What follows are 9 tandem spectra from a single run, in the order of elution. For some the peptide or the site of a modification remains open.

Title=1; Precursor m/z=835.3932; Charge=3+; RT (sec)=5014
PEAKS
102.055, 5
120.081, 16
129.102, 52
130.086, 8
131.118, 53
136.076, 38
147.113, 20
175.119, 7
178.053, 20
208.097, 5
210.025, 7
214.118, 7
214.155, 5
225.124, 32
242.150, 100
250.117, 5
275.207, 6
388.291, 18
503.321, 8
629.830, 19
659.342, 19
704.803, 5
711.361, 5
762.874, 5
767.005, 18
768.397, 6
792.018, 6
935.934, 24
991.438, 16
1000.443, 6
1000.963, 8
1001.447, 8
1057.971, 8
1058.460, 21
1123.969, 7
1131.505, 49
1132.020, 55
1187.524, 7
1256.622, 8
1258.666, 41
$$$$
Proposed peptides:
1) IQFDEGYDNYPGQEKTDDLKK selected as M+1 [90%]
Modifications: none | Share of listed intensity explained: 64% | Bond coverage: 10 of 20
Fragment matches: 102.055 is imm. E, 120.081 is imm. F, 129.102 is y1-H2O, 130.086 is y1-NH3, 136.076 is imm. Y, 147.113 is y1, 214.155 is a2, 225.124 is b2-NH3, 242.150 is b2, 275.207 is y2, 388.291 is y3, 503.321 is y4, 629.830 is y11++, 711.361 is y12++, 768.397 is y13++, 935.934 is y16++, 1057.971 is y18++, 1058.460 is b18++, 1131.505 is y19++, 1258.666 is y11

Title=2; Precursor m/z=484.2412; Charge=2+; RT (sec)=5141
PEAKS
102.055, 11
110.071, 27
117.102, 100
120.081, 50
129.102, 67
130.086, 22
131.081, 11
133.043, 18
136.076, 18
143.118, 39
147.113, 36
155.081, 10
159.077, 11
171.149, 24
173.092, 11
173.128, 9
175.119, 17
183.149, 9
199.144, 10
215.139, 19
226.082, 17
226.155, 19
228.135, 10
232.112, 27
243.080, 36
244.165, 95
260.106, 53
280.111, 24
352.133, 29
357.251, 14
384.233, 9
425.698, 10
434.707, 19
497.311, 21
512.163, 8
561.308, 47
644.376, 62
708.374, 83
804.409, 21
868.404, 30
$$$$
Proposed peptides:
1) VC[Carbamidomethyl]FGM[Oxidation]LPK [99%]
Modifications: carbamidomethylation on C2 and oxidation on M5 | Share of listed intensity explained: 63% | Bond coverage: 6 of 7
Fragment matches: 120.081 is imm. F, 129.102 is y1-H2O, 130.086 is y1-NH3, 133.043 is imm. C(cam), 147.113 is y1, 226.155 is y2-H2O, 232.112 is a2, 244.165 is y2, 260.106 is b2, 352.133 is FGM[Oxidation] internal, 357.251 is y3, 434.707 is y7++, 497.311 is y5-CH4SO, 512.163 is C[Carbamidomethyl]FGM[Oxidation] internal, 561.308 is y5, 644.376 is y6-CH4SO, 708.374 is y6, 804.409 is y7-CH4SO, 868.404 is y7

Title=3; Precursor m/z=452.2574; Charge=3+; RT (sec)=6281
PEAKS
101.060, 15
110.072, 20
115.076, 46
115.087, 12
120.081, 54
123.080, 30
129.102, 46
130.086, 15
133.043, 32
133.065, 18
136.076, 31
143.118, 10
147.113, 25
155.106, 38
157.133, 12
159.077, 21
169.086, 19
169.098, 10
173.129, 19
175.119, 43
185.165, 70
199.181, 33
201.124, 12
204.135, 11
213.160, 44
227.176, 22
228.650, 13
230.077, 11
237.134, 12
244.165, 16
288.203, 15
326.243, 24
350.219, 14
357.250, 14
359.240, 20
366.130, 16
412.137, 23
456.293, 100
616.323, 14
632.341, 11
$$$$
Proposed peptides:
1) LVILAN[Deamidated]NC[Carbamidomethyl]PALR [55%]
2) LVILANN[Deamidated]C[Carbamidomethyl]PALR [40%]
Fragment matches, taking the likeliest candidate: 133.043 is imm. C(cam), 175.119 is y1, 185.165 is a2, 213.160 is b2, 228.650 is y4++, 288.203 is y2, 326.243 is b3, 359.240 is y3, 456.293 is y4, 616.323 is y5

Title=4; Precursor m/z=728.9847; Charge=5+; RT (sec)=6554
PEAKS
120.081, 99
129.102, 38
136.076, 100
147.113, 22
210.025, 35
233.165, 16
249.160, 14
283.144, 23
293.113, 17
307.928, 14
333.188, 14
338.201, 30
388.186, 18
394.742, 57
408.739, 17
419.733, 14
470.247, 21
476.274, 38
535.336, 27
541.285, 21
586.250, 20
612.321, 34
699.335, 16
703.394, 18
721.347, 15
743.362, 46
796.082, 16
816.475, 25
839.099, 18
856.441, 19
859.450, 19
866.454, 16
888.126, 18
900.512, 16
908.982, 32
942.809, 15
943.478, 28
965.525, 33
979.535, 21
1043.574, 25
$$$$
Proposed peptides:
1) RKDGVFLYFEDNAGVIVNNKGEM[Oxidation]KGSAITGPVAK [90%]
Modifications: oxidation on M23 | Share of listed intensity explained: 48% | Bond coverage: 11 of 33
Fragment matches: 120.081 is imm. F, 129.102 is y1-H2O, 136.076 is imm. Y, 147.113 is y1, 408.739 is b7++, 703.394 is b6, 796.082 is y24+++, 816.475 is b7, 839.099 is y25+++, 859.450 is y17++, 888.126 is y26+++, 900.512 is y10, 908.982 is y18++, 965.525 is y19++, 979.535 is b8, 1043.574 is y21++

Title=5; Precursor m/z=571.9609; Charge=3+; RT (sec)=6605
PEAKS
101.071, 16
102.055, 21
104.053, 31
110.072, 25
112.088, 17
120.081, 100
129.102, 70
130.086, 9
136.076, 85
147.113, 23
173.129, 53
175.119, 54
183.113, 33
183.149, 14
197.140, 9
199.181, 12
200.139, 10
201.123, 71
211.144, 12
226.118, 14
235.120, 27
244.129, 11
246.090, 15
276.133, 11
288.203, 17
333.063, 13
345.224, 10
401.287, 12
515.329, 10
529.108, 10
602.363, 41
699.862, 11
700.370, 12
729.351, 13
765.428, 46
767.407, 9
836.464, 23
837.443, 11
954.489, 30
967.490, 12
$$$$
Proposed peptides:
1) EVN[Deamidated]KFQMAYSNLLR [65%]
2) EVNKFQ[Deamidated]MAYSNLLR [35%]
Fragment matches, taking the likeliest candidate: 101.071 is imm. Q, 102.055 is a1, 104.053 is imm. M, 112.088 is imm. R-NH3, 120.081 is imm. F, 136.076 is imm. Y, 175.119 is y1, 201.123 is a2, 244.129 is N[Deamidated]K internal, 276.133 is FQ internal, 288.203 is y2, 401.287 is y3, 515.329 is y4, 602.363 is y5, 729.351 is b6-H2O, 765.428 is y6, 836.464 is y7

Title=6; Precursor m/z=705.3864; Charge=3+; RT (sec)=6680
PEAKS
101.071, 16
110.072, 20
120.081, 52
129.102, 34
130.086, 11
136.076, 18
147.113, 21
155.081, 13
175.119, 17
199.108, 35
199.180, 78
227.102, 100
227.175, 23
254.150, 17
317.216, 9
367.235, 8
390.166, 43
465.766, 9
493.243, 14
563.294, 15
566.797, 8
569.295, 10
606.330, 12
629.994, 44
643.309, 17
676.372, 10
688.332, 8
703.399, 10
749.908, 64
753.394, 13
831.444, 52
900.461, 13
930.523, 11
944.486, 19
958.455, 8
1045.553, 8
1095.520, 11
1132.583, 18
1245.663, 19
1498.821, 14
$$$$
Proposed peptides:
1) LLPEYPGVLSDVQEEKGIK [99%]
Modifications: none | Share of listed intensity explained: 73% | Bond coverage: 9 of 18
Fragment matches: 101.071 is imm. Q, 129.102 is y1-H2O, 130.086 is y1-NH3, 136.076 is imm. Y, 147.113 is y1, 155.081 is PG internal, 199.108 is PE-CO internal, 199.180 is a2, 227.102 is PE internal, 227.175 is b2, 254.150 is PGV internal, 317.216 is y3, 367.235 is PGVL internal, 390.166 is PEY internal, 465.766 is y8++, 566.797 is y10++, 569.295 is PGVLSD internal, 629.994 is y17+++, 643.309 is PEYPGV internal, 703.399 is y6, 749.908 is y14++, 930.523 is y8, 944.486 is y17++, 1045.553 is y9, 1132.583 is y10, 1245.663 is y11, 1498.821 is y14

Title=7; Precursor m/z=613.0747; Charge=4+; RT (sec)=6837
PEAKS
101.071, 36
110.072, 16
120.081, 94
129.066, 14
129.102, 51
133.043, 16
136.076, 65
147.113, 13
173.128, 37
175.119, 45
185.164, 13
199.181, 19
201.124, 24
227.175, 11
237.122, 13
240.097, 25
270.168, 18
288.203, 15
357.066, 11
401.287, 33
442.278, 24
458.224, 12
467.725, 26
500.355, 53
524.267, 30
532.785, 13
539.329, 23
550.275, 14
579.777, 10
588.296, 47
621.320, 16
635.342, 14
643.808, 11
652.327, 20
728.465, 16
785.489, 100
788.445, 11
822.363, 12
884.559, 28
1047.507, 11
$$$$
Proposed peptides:
1) KTYFAHDALQQC[Carbamidomethyl]TVGDIVLLR selected as M+1 [90%]
Modifications: carbamidomethylation on C12 | Share of listed intensity explained: 71% | Bond coverage: 11 of 20
Fragment matches: 101.071 is imm. Q, 110.072 is imm. H, 120.081 is imm. F, 133.043 is imm. C(cam), 136.076 is imm. Y, 173.128 is TV-CO internal, 175.119 is y1, 199.181 is LL-CO internal, 201.124 is TV internal, 227.175 is LL internal, 288.203 is y2, 401.287 is y3, 467.725 is b8++, 500.355 is y4, 524.267 is b9++, 579.777 is b10-NH3++, 588.296 is b10++, 643.808 is b11-NH3++, 652.327 is b11++, 728.465 is y6, 785.489 is y7, 884.559 is y8

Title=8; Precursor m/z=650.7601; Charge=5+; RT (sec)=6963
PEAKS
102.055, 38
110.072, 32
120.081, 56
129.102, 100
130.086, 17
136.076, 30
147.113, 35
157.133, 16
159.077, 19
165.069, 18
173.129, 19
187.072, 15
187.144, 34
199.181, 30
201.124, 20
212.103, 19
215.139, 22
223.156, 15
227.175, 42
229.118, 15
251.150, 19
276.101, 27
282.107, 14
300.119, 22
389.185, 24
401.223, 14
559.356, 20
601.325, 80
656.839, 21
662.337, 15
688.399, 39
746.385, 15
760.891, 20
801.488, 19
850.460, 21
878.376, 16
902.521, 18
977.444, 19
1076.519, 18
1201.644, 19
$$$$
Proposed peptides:
1) M[Oxidation]QIFVKTLTGKTITLEVEPSDTIENVKAK [90%]
Modifications: oxidation on M1 | Share of listed intensity explained: 66% | Bond coverage: 7 of 28
Fragment matches: 102.055 is imm. E, 120.081 is imm. F, 129.102 is y1-H2O, 130.086 is y1-NH3, 147.113 is y1, 159.077 is TG internal, 187.144 is TL-CO internal, 201.124 is y2-NH3, 212.103 is b2-CH4SO, 215.139 is TL internal, 229.118 is EV internal, 276.101 is b2, 282.107 is PSD-H2O internal, 300.119 is PSD internal, 389.185 is b3, 401.223 is y11+++, 559.356 is y5, 601.325 is y11++, 656.839 is y12-H2O++, 688.399 is y6, 746.385 is b6-NH3, 801.488 is y7, 1201.644 is y11

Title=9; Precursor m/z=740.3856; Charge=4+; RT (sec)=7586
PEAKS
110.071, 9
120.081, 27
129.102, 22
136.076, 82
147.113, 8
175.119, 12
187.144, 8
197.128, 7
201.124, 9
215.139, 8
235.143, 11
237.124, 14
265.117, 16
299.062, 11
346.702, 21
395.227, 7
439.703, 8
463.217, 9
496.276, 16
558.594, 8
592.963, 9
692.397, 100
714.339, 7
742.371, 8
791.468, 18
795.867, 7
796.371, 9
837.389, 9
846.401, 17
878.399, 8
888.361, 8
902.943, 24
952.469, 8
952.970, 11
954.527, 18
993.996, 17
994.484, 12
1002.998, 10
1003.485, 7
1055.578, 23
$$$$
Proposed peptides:
1) KRN[Deamidated]EDEDSPNKLYTLVTYVPVTTFK [85%]
2) KRNEDEDSPN[Deamidated]KLYTLVTYVPVTTFK [15%]
Modifications: deamidation on N3 | Share of listed intensity explained: 84% | Bond coverage: 12 of 24
Fragment matches, taking the likeliest candidate: 120.081 is imm. F, 129.102 is y1-H2O, 136.076 is imm. Y, 147.113 is y1, 187.144 is TL-CO internal, 197.128 is VP internal, 201.124 is VT internal, 215.139 is TL internal, 237.124 is YT-CO internal, 265.117 is YT internal, 346.702 is y6++, 395.227 is y3, 496.276 is y4, 692.397 is y6, 714.339 is b12++, 791.468 is y7, 795.867 is b13++, 796.371 is b13++ iso1, 837.389 is b14-H2O++, 846.401 is b14++, 888.361 is b7, 902.943 is b15++, 952.469 is b16++, 952.970 is b16++ iso1, 954.527 is y8, 993.996 is b17-H2O++, 994.484 is b17-NH3++, 1002.998 is b17++, 1055.578 is y9

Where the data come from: This one is from Homo sapiens. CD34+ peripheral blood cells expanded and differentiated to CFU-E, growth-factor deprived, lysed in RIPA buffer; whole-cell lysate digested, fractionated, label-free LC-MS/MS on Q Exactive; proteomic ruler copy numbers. Recorded for this sample: strain: primary erythroid progenitor (CFU-E) cells; material: whole cell lysate; clinical group: healthy donor; treatment: unstimulated, growth factor deprived; method: label-free LC-MS/MS, Q Exactive. Digestion protease: trypsin. Ion dissociation was performed by HCD.